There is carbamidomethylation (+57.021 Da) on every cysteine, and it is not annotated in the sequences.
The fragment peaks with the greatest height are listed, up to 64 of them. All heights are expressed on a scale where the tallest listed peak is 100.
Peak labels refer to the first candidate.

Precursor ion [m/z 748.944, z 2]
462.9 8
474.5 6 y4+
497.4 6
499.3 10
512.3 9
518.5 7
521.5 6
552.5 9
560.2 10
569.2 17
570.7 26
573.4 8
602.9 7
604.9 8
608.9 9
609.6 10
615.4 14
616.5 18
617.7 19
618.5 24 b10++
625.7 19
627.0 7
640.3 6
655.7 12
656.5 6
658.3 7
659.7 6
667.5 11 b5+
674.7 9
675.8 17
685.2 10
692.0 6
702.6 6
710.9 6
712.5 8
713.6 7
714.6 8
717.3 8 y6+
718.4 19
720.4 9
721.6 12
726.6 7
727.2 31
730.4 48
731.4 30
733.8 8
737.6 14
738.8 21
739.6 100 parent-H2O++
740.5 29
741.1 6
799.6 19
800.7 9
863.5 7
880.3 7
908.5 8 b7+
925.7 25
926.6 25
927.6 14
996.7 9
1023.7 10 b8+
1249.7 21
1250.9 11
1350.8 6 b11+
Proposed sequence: [+42.0106]-KNILRLQDLVDK (0.30) / [+42.0106]-KNLLRLQDLVDK (0.20) / K[+42.0106]NILRLQDLVDK (0.10)
Measured neutral mass: 1495.873 Da

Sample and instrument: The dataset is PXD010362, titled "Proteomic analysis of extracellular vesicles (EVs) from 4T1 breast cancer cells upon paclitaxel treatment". The sample comes from Mus musculus. Conditions of this sample: strain: 4T1; material: extracellular vesicles; treatment: paclitaxel; time: 72 h; medium: EV-depleted medium with 5% FBS. The instrument in this experiment was LTQ Orbitrap Elite. Low-resolution MS/MS; allow 0.5 m/z on fragment masses.